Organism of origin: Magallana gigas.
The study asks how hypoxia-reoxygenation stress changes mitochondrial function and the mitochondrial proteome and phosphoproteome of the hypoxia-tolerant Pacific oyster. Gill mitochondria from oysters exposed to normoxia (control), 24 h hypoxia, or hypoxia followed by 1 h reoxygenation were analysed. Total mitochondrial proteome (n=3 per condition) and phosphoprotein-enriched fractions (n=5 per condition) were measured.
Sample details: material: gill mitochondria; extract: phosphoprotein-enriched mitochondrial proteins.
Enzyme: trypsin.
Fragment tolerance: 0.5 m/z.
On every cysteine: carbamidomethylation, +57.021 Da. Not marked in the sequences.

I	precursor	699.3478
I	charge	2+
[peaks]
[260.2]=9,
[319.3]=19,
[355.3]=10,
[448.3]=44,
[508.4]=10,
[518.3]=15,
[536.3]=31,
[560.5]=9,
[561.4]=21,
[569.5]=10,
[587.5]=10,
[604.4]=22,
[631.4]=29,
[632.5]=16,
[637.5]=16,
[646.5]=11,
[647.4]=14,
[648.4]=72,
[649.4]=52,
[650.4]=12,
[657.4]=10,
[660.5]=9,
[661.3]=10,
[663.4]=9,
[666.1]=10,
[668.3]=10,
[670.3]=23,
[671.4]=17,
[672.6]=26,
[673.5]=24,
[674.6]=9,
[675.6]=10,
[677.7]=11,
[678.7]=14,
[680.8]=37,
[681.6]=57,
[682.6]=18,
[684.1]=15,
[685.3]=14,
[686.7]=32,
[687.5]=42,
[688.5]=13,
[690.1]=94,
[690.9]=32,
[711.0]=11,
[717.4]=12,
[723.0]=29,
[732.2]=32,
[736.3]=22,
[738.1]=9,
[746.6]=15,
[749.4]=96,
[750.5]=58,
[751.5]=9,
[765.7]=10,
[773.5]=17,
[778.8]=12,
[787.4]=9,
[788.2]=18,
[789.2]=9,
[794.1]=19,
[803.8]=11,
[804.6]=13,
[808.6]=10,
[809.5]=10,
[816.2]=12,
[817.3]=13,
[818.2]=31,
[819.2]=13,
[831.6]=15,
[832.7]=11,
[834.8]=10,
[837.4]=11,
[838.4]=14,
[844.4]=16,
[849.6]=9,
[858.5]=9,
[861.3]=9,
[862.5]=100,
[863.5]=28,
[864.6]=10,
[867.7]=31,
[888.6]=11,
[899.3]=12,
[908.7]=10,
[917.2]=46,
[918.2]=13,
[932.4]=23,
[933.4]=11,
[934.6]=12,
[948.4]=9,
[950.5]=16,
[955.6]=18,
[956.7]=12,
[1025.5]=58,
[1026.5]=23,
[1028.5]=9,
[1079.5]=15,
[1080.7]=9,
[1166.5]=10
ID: DGSLYLTSLESGR (prob. 99%)
Calculated mass: 1396.6834 Da
Matched intensity: 33%
Cleavages seen: 9 of 12
Measured neutral mass: 1396.681 Da
Residues whose order the peaks leave open: D1-S3, G12-R13
Peaks accounted for: 260.2 = b3 | 319.3 = y3 | 355.3 = b4-H2O | 448.3 = y4 | 518.3 = b5-H2O | 536.3 = b5 | 561.4 = y5 | 648.4 = y6 | 690.1 = parent-H2O²⁺ | 749.4 = y7 | 837.4 = b8 | 862.5 = y8 | 863.5 = y8 M+1 | 950.5 = b9 | 1025.5 = y9 | 1026.5 = y9 M+1 | 1079.5 = b10 | 1080.7 = b10 M+1 | 1166.5 = b11